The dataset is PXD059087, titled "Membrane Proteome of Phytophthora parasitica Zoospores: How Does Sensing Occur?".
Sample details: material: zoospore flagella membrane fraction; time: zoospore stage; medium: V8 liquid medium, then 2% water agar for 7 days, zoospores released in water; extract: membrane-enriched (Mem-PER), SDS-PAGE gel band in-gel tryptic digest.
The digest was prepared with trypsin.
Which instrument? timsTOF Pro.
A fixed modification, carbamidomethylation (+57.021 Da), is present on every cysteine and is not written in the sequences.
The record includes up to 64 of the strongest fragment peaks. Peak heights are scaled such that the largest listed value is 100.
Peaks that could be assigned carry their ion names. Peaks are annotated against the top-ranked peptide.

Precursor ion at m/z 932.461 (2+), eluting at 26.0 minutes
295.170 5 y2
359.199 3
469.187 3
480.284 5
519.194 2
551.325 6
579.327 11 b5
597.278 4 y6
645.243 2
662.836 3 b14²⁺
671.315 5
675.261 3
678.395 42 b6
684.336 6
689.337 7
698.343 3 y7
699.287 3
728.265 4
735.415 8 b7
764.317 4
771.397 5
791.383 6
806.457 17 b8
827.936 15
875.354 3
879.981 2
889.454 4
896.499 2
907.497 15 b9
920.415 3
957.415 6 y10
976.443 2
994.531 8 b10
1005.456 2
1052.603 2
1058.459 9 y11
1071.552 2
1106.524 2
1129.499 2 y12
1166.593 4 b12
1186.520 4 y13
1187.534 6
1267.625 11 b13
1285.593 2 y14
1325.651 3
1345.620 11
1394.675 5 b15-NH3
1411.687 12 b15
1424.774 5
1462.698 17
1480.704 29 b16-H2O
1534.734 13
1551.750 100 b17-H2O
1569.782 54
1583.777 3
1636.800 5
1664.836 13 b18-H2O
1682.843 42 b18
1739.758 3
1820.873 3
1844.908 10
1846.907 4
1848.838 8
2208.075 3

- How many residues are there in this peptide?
  19 residues in total.

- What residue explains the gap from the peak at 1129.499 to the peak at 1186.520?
  A residue mass of 57.021, that of glycine (G), matches the observed gap of 57.021.

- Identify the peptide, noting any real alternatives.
  HQITVVGATSGDTGSSAIY, probability 99%

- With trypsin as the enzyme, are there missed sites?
  Zero missed sites.